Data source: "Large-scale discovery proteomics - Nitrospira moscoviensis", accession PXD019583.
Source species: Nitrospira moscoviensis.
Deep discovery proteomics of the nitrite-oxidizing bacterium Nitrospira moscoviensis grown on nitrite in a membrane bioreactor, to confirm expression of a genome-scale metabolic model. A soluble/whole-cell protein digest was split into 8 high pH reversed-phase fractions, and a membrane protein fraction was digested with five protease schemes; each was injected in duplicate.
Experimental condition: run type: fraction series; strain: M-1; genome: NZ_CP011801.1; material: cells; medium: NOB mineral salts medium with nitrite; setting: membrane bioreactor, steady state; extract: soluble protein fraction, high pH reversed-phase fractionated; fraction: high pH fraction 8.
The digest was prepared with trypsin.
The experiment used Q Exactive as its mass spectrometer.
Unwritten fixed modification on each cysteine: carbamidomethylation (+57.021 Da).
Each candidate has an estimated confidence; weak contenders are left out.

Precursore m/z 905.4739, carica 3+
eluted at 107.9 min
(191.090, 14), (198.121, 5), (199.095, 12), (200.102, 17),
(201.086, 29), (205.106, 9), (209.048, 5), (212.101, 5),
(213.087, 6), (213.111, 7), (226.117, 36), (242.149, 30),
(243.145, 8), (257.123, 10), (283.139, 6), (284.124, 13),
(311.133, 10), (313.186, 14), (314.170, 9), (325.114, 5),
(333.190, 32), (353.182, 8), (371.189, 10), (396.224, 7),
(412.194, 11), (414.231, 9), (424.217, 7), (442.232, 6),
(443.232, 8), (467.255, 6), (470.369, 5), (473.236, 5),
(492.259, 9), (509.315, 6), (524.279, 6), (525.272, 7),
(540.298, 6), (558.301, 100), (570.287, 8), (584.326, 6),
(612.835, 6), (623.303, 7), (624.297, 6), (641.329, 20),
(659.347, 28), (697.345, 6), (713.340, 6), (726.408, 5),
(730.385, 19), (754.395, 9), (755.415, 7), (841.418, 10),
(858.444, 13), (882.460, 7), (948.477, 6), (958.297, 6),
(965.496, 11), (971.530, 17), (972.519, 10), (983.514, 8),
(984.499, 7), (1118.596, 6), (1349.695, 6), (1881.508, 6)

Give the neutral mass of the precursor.
It comes to 2713.400 Da, via (m/z − 1.00728) × 3.

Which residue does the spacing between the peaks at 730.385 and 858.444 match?
The spacing comes out at 128.059. That corresponds to glutamine (Q), residue mass 128.059.

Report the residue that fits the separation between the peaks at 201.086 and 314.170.
The spacing of 113.084 matches leucine or isoleucine (L/I), whose residue mass is 113.084.

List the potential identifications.
AELQQALQTLAGAAETFLQATPQWK (prob. 99%)

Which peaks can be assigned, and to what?
m/z 333.190: y2 +WK
m/z 558.301: y4 +PQ
m/z 659.347: y5 +T
m/z 730.385: y6 +A
m/z 858.444: y7 +Q
m/z 971.530: y8 +L
m/z 1118.596: y9 +F
m/z 201.086: b2 +AE
m/z 314.170: b3 +L
m/z 442.232: b4 +Q
m/z 570.287: b5 +Q
m/z 641.329: b6 +A
m/z 882.460: b8 +LQ
m/z 983.514: b9 +T
m/z 841.418: y7-NH3
m/z 424.217: b4-H2O
m/z 624.297: b6-NH3
m/z 965.496: b9-H2O
m/z 1349.695: b14-NH3
m/z 414.231: a4
m/z 198.121: int(PQ-CO)
m/z 200.102: int(QA)
m/z 226.117: int(PQ)
m/z 242.149: int(LQ)
m/z 257.123: int(QQ)
m/z 313.186: int(QAL)
m/z 353.182: int(ELQ-H2O)
m/z 371.189: int(ELQ)
m/z 412.194: int(PQW)